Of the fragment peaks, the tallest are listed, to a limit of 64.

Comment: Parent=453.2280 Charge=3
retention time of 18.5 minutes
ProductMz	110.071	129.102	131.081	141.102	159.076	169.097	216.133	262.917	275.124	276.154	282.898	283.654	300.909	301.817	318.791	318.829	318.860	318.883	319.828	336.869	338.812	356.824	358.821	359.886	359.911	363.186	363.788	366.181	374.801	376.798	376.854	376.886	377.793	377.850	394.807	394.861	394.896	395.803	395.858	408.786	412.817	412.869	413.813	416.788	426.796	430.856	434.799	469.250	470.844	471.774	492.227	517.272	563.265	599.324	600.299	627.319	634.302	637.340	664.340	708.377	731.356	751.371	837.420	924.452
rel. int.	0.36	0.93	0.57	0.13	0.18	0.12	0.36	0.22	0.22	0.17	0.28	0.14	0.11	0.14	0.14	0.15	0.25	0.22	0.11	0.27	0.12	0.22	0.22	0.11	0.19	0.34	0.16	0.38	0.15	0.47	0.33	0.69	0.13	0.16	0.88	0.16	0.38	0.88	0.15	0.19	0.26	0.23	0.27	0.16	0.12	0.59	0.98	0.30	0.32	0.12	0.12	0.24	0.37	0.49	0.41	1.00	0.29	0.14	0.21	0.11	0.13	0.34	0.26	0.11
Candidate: SAPRSGAPAAESKE (0.99)
Mods: none; Precursor mass error: -0.9 ppm; Intensity explained: 25%; Bonds covered: 7 of 13; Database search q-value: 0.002; Protein's organism: Homo sapiens; Order not fixed by the main ion series: S1-A2, P3-A7, K13-E14
Peak labels: b7 627.319 | a2 131.081 | a7 599.324 | y12²⁺ 600.299 | y7²⁺ 366.181 | y5 563.265 | y3 363.186 | internal PRSGA 469.250 | y6 634.302 | b2 159.076 | y2 276.154 | y7 731.356 | y4 492.227

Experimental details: Material from Homo sapiens was analysed. HLA ligandomics of clear cell renal cell carcinoma tumors, paired non-tumor kidney tissue and benign tissues was used to find tumor-exclusive HLA-presented peptides. These were intersected with ccRCC-enriched pathway genes from transcriptomics to propose immunotherapy targets. Sample conditions: material: tumor tissue; clinical group: clear cell renal cell carcinoma; extract: HLA class II peptides (Tü39 and L243 immunoprecipitation). No enzymatic digestion preceded the measurement of these peptides. Data were collected with HCD fragmentation on LTQ Orbitrap.